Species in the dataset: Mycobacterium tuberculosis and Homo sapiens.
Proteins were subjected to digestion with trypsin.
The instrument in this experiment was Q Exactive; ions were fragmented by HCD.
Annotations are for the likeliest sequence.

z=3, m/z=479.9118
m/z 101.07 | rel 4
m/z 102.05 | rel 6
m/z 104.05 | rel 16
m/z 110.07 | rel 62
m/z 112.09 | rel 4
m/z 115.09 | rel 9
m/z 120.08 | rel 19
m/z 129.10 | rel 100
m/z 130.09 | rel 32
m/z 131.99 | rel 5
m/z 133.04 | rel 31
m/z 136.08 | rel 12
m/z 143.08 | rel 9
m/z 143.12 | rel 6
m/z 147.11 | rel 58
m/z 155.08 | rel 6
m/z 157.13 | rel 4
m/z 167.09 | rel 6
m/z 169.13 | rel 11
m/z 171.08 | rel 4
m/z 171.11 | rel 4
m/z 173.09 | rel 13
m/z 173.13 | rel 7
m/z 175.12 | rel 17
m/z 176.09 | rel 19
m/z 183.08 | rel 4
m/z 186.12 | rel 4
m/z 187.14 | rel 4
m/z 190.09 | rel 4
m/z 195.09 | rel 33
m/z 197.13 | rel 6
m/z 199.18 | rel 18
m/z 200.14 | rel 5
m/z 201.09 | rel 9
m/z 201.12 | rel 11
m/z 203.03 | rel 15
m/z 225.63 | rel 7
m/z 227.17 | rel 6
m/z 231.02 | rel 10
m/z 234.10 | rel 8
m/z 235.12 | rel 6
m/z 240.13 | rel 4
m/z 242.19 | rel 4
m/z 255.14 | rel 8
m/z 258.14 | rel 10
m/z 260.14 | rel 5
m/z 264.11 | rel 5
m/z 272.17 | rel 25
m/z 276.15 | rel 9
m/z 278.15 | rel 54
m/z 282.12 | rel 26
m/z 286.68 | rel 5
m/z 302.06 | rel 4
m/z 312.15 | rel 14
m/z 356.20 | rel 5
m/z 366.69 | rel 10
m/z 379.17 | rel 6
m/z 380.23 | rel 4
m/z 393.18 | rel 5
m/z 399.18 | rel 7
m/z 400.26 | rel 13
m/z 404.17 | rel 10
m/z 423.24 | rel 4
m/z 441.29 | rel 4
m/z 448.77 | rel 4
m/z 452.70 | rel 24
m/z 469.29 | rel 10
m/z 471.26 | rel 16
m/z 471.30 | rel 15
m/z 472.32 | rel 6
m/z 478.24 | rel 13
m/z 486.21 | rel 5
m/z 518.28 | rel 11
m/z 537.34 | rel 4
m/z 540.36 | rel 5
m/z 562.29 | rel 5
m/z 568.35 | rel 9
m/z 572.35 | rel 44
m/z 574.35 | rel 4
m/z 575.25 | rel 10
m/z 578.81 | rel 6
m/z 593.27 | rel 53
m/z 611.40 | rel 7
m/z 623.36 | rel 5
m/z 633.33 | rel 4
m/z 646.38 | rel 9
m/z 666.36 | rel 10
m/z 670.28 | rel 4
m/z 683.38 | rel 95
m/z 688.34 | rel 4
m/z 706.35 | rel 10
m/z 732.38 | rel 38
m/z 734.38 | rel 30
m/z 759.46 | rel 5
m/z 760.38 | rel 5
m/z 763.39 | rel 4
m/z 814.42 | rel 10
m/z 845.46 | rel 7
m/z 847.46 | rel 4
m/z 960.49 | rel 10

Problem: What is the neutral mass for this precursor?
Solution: 1436.714 Da. Working: subtract the proton mass 1.00728 from the m/z, then multiply by 3.

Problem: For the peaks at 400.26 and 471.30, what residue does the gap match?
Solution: Delta = 71.04; match: alanine (A) (residue mass 71.04).

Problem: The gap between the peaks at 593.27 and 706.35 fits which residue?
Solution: The gap comes to 113.08. The residue that fits is leucine or isoleucine (L/I), residue mass 113.08.

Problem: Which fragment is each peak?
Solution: 175.12 y1, 272.17 y2, 400.26 y3, 471.30 y4, 572.35 y5, 286.68 y5++, 732.38 y6, 366.69 y6++, 845.46 y7, 423.24 y7++, 960.49 y8, 578.81 y10++, 195.09 b2, 282.12 b3, 379.17 b4, 190.09 b4++, 478.24 b5, 593.27 b6, 706.35 b7, 255.14 y2-NH3, 264.11 b3-H2O, 575.25 b6-H2O, 688.34 b7-H2O, 167.09 a2, 312.15 PVD internal, 399.18 SPVD internal, 110.07 immonium H, 112.09 immonium R-NH3, 133.04 immonium C(cam)

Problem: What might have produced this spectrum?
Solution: HGSPVDIC(cam)TAKPR
Chance of being right: 99%

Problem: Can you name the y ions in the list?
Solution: y1, y2, y3, y4, y5, y6, y7, y8 and y10.

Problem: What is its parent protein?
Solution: Antithrombin-III (SERPINC1, P01008, Homo sapiens), residues 33 to 45.

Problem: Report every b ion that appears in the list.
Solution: b2, b3, b4, b5, b6 and b7.